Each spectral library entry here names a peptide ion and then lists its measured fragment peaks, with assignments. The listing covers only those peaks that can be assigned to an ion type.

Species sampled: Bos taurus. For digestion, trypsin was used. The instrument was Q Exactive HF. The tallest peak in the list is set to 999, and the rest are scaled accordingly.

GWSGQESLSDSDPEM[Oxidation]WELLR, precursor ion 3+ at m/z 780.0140
175.119,571 y1
216.113,197 a2
244.108,302 b2
273.119,106 internal SGQ
288.202,199 y2
374.137,212 internal PEM[Oxidation]
401.285,270 y3
402.163,92 internal SGQE
405.123,125 internal SDSD
513.274,177 y8-CH4SO²⁺
530.328,336 y4
536.264,113 y8-H2O²⁺
545.273,999 y8²⁺
645.257,93 b6
716.408,645 y5
799.440,255 y6-CH4SO
827.369,129 b8-H2O
863.437,444 y6
928.481,228 y7-CH4SO
992.487,189 y7
1025.542,535 y8-CH4SO
1089.537,767 y8
1204.569,100 y9
1291.596,105 y10
Conf.: 0.99